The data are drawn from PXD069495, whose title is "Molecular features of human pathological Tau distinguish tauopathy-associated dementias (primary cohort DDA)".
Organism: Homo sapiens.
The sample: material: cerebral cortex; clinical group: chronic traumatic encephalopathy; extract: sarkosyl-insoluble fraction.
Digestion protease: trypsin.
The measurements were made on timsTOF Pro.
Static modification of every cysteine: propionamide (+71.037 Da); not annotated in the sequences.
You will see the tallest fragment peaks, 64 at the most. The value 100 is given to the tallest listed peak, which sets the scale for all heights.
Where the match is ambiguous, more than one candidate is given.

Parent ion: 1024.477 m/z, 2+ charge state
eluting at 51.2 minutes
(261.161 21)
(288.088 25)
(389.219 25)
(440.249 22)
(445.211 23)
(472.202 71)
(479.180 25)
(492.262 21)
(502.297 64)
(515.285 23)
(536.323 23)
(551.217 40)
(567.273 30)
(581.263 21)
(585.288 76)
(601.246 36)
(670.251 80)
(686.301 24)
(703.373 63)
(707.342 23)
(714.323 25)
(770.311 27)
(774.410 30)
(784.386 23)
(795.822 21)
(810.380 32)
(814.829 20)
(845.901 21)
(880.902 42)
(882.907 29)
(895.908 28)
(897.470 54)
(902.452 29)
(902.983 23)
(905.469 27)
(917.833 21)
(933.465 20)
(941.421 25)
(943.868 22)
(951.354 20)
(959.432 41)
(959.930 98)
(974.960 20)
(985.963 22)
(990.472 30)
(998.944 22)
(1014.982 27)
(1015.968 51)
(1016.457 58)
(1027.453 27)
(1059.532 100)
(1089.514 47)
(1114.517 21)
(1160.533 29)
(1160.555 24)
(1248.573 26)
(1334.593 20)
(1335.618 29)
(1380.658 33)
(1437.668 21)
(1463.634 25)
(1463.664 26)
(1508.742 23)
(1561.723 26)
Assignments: 389.219 y3 +QNK, 502.297 y4 +L, 703.373 y6 +SN, 774.410 y7 +A, 1089.514 y10 +GEE, 1160.555 y11 +A, 1463.664 y14 +ESS, 472.202 b5, 585.288 b6 +I, 714.323 b7 +E, 959.432 b10 +SSA, 1016.457 b11 +G, 567.273 b6-H2O, 941.421 b10-H2O, 1015.968 precursor-NH3^2+
Best hit: AGN(+0.98)DLIESSAGEEASNLQNK
Conf.: 0.95
Calculated mass: 2046.9342 Da
Backbone bonds with an ion: 10 of 19
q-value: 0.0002
From protein: Dystonin (DST, Q03001)
Protein's organism: Homo sapiens
Measured neutral mass: 2046.939 Da